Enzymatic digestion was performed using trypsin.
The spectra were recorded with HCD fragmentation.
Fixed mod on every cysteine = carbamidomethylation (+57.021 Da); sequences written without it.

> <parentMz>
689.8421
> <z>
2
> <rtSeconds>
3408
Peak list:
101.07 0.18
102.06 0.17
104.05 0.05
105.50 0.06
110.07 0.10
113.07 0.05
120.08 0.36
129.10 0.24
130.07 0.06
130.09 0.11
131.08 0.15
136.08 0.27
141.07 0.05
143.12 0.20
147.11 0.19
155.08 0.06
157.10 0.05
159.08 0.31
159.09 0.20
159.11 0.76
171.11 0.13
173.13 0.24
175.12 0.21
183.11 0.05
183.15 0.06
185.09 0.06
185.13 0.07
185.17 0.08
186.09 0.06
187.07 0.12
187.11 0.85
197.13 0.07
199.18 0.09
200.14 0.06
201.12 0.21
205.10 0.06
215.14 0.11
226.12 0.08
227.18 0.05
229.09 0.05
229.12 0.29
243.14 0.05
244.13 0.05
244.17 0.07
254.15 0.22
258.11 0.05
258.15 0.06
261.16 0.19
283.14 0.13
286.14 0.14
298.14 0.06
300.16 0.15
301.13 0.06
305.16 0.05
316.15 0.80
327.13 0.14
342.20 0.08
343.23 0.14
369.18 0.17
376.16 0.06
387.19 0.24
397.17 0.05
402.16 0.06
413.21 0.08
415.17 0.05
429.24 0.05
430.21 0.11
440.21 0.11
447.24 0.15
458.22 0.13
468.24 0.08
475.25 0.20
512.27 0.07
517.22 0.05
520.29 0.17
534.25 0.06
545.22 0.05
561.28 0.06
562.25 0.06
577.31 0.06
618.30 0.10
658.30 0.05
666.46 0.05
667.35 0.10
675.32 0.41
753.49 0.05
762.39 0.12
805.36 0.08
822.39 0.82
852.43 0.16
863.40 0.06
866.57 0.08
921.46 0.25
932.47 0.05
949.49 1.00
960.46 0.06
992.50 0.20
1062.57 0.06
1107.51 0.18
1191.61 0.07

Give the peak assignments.
147.11: y1, 261.16: y2, 447.24: y3, 561.28: y4, 618.30: y5, 675.32: y6, 822.39: y7, 921.46: y8, 992.50: y9, 1107.51: y10, 159.08: b2, 387.19: b4, 458.22: b5, 129.10: y1-H2O, 130.09: y1-NH3, 244.13: y2-NH3, 430.21: y3-NH3, 658.30: y6-NH3, 805.36: y7-NH3, 141.07: b2-H2O, 254.15: b3-H2O, 369.18: b4-H2O, 440.21: b5-H2O, 131.08: a2, 244.17: a3, 229.09: int GGN, 286.14: int DAV, 298.14: int SLD-H2O, 300.16: int LDA, 316.15: int SLD, 376.16: int FGGN, 415.17: int NWN, 120.08: F immonium, 159.09: W immonium

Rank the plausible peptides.
ASLDAVFGGNWNK, 99%